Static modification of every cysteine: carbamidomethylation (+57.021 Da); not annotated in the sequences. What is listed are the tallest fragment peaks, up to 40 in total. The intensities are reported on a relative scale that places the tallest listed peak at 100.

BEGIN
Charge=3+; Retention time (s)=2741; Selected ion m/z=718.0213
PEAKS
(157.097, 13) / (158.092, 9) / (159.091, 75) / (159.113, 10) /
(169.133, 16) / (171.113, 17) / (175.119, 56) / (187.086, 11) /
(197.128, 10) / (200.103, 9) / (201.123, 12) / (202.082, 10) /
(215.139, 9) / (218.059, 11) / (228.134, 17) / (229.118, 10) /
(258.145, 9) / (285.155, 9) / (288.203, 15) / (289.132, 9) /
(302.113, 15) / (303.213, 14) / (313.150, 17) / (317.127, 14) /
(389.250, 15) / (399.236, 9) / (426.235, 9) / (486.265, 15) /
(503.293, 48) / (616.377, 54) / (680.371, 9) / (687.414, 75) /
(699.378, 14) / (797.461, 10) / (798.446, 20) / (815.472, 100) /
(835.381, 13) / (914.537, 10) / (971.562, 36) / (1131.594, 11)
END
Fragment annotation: 175.119 = y1 | 288.203 = y2 | 389.250 = y3 | 503.293 = y4 | 616.377 = y5 | 687.414 = y6 | 815.472 = y7 | 914.537 = y8 | 971.562 = y9 | 1131.594 = y10 | 171.113 = b2 | 258.145 = b3 | 835.381 = b8 | 158.092 = y1-NH3 | 486.265 = y4-NH3 | 797.461 = y7-H2O | 798.446 = y7-NH3 | 399.236 = y7-H2O 2+ | 426.235 = b5-H2O | 157.097 = GV internal | 197.128 = TI-H2O internal | 200.103 = QA internal | 201.123 = VE-CO internal | 215.139 = TI internal | 218.059 = CG internal | 228.134 = VQ internal | 229.118 = VE internal | 285.155 = GVQ internal | 302.113 = DW internal | 317.127 = CGV internal | 159.091 = imm(W)
Suggested sequence: IGSSVEFDWCGVQALNTIR
How sure: 0.99
Could also be: none close
Modified residues: only the fixed ones; Molecular formula: C94H146N26O30S; Calculated mass: 2151.0419 Da; Mass error: +0.1 ppm; Matched intensity: 87%; Bonds covered: 13 of 18; Measured neutral mass: 2151.042 Da

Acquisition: Proteins were cut into peptides with trypsin. The fragmentation method was HCD, and the measurements were made on Q Exactive.